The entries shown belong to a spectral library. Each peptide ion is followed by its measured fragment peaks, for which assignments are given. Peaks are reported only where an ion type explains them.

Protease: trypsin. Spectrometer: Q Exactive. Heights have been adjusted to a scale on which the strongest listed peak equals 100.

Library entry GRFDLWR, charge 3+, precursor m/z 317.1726
Mz=112.088 | y=8 | label=R-NH3 immonium / Mz=120.081 | y=56 | label=F immonium / Mz=157.109 | y=3 | label=y1-H2O / Mz=158.093 | y=7 | label=y1-NH3 / Mz=159.092 | y=33 | label=W immonium /
Mz=175.119 | y=55 | label=y1 / Mz=197.104 | y=65 | label=b2-NH3 / Mz=214.130 | y=39 | label=b2 / Mz=263.103 | y=4 | label=int FD / Mz=333.204 | y=13 | label=a3 /
Mz=343.188 | y=2 | label=b3-H2O / Mz=344.172 | y=34 | label=b3-NH3 / Mz=361.199 | y=100 | label=b3 / Mz=419.206 | y=2 | label=int RFD / Mz=459.198 | y=2 | label=b4-NH3 /
Mz=474.284 | y=11 | label=y3 / Mz=476.226 | y=76 | label=b4 / Mz=561.315 | y=4 | label=a5 / Mz=589.311 | y=3 | label=b5
Reliability: very strong, 99%

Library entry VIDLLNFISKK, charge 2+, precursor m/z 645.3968
Mz=120.081 | y=16 | label=F immonium / Mz=129.103 | y=44 | label=y1-H2O / Mz=130.087 | y=4 | label=y1-NH3 / Mz=147.113 | y=10 | label=y1 / Mz=185.165 | y=100 | label=a2 /
Mz=213.160 | y=22 | label=b2 / Mz=275.208 | y=4 | label=y2 / Mz=328.187 | y=43 | label=b3 / Mz=342.202 | y=11 | label=int IDL / Mz=362.241 | y=18 | label=y3 /
Mz=375.204 | y=17 | label=int LNF / Mz=456.245 | y=14 | label=int DLLN / Mz=475.324 | y=10 | label=y4 / Mz=488.290 | y=5 | label=int LLNF / Mz=622.393 | y=6 | label=y5 /
Mz=736.437 | y=22 | label=y6 / Mz=849.524 | y=21 | label=y7 / Mz=962.598 | y=15 | label=y8 / Mz=1077.633 | y=31 | label=y9
Reliability: very strong, 99%

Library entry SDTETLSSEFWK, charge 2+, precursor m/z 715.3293
Mz=102.056 | y=31 | label=E immonium / Mz=120.081 | y=41 | label=F immonium / Mz=129.103 | y=78 | label=y1-H2O / Mz=130.087 | y=42 | label=y1-NH3 / Mz=147.113 | y=59 | label=y1 /
Mz=159.092 | y=60 | label=W immonium / Mz=175.071 | y=41 | label=a2 / Mz=199.071 | y=18 | label=int DT-H2O / Mz=203.066 | y=91 | label=b2 / Mz=203.103 | y=43 | label=int TE-CO /
Mz=213.087 | y=36 | label=int TE-H2O / Mz=217.082 | y=41 | label=int DT / Mz=231.097 | y=62 | label=int TE / Mz=286.104 | y=100 | label=b3-H2O / Mz=304.113 | y=60 | label=b3 /
Mz=314.134 | y=18 | label=int TET-H2O / Mz=332.145 | y=15 | label=int TET / Mz=333.192 | y=94 | label=y2 / Mz=334.157 | y=11 | label=int FW / Mz=364.151 | y=14 | label=int SEF /
Mz=415.149 | y=11 | label=b4-H2O / Mz=451.182 | y=11 | label=int SSEF / Mz=480.260 | y=64 | label=y3 / Mz=516.192 | y=11 | label=b5-H2O / Mz=696.337 | y=31 | label=y5 /
Mz=783.366 | y=87 | label=y6 / Mz=896.446 | y=56 | label=y7 / Mz=997.493 | y=40 | label=y8
Reliability: very strong, 99%

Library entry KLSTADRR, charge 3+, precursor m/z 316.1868
Mz=166.114 | y=75 | label=y2++ / Mz=175.120 | y=30 | label=y1 / Mz=353.184 | y=100 | label=y6++ / Mz=818.449 | y=93 | label=y7
Reliability: very strong, 99%